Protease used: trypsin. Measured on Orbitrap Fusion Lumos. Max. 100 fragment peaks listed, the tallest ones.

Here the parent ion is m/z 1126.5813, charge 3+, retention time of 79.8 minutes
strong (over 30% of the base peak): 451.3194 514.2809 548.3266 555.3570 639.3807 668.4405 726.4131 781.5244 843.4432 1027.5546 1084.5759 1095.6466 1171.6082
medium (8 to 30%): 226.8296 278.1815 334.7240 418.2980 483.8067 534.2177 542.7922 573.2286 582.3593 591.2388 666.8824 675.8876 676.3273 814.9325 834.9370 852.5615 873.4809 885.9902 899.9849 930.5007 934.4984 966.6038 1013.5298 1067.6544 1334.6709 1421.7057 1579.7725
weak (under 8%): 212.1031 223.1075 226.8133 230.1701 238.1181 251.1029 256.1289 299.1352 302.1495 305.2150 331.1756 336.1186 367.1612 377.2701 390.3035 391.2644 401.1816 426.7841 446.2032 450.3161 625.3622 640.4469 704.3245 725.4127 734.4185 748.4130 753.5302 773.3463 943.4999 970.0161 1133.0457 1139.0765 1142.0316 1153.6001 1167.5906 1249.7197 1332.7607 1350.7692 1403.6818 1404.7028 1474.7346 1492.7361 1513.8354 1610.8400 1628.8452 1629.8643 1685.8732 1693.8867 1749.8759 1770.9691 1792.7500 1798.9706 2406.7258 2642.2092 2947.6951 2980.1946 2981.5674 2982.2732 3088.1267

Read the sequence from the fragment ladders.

Precursor m/z 1126.5813 at 3+ works out to 3376.722 Da neutral mass.

y ladder, read from the C-terminal end, beginning with water plus a proton (19.018):
y1 451.3194: +432.3016 = K(+304.21)
y2 582.3593: +131.0399 = M
y3 639.3807: +57.0214 = G
y4 726.4131: +87.0324 = S
y5 873.4809: +147.0678 = F
y6 930.5007: +57.0198 = G
y7 1027.5546: +97.0539 = P
y8 1084.5759: +57.0213 = G
y9 1171.6082: +87.0323 = S
y10 1334.6709: +163.0627 = Y
y11 1421.7057: +87.0348 = S
y12 1492.7361: +71.0304 = A
y13 1579.7725: +87.0364 = S
y15 1749.8759: +170.1034 = maybe A + V, or G + L/I; order not shown
Remaining mass between the last y ion and MH+: 1627.85 = a stretch of undetermined residues

Reading the b ions from the N-terminus, with a proton (1.007) as the start:
b1 418.2980: +417.2907 = L/I with the terminal +304.21
b2 555.3570: +137.0590 = H
b3 668.4405: +113.0835 = L/I
b4 781.5244: +113.0839 = L/I
b5 852.5615: +71.0371 = A
b6 966.6038: +114.0423 = N
b7 1095.6466: +129.0428 = E
b9 1249.7197: +154.0731 = maybe G + P; order not shown
b10 1350.7692: +101.0495 = T
b11 1513.8354: +163.0662 = Y
b12 1628.8452: +115.0098 = D
b13 1685.8732: +57.0280 = G
b14 1798.9706: +113.0974 = L/I

Partial sequence: (tmtpro)-LHLLANE[gap 154.0731]TYDGLSASYSGPGFSGMK(tmtpro). L is written for L/I.

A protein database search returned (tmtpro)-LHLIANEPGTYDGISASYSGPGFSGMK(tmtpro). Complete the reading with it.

Gap 154.0731 -> PG (154.074)
Whole peptide: calculated 3376.726 Da, measured 3376.722.

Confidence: 99%
Fragment annotation: {"internal GPG": 212.10, "internal SY-CO": 223.11, "internal PGT-H2O": 238.12, "internal SY": 251.10, "internal PGT": 256.13, "b2++": 278.18, "internal SGPG": 299.14, "internal PGF": 302.15, "cleaved tag": 305.22, "b3++": 334.72, "internal YDG": 336.12, "a1": 390.30, "b4++": 391.26, "b1": 418.30, "b5++": 426.78, "internal PGFSG": 446.20, "y1": 451.32, "b6++": 483.81, "y7++": 514.28, "internal PGTYD": 534.22, "y8++": 542.79, "b7++": 548.33, "b2": 555.36, "y2": 582.36, "internal PGTYDG": 591.24, "b9++": 625.36, "y3": 639.38, "a3": 640.45, "b10-H2O++": 666.88, "b3": 668.44, "b10++": 675.89, "y4": 726.41, "b11-H2O++": 748.41, "a4": 753.53, "b4": 781.52, "b12++": 814.93, "b13-NH3++": 834.94, "b13++": 843.44, "b5": 852.56, "y5": 873.48, "b14++": 899.98, "y6": 930.50, "b15-H2O++": 934.50, "b15++": 943.50, "b6": 966.60, "b16-H2O++": 970.02, "b17-H2O++": 1013.53, "y7": 1027.55, "a7": 1067.65, "y8": 1084.58, "b7": 1095.65, "y20-H2O++": 1133.05, "b19-NH3++": 1139.08, "y9-H2O": 1153.60, "b20-NH3++": 1167.59, "y9": 1171.61, "b9": 1249.72, "b10-H2O": 1332.76, "y10": 1334.67, "b10": 1350.77, "y11-H2O": 1403.68, "y11": 1421.71, "y12-H2O": 1474.73, "y12": 1492.74, "b11": 1513.84, "y13": 1579.77, "b12-H2O": 1610.84, "b12": 1628.85, "b13": 1685.87, "y15": 1749.88, "a14": 1770.97, "b14": 1798.97}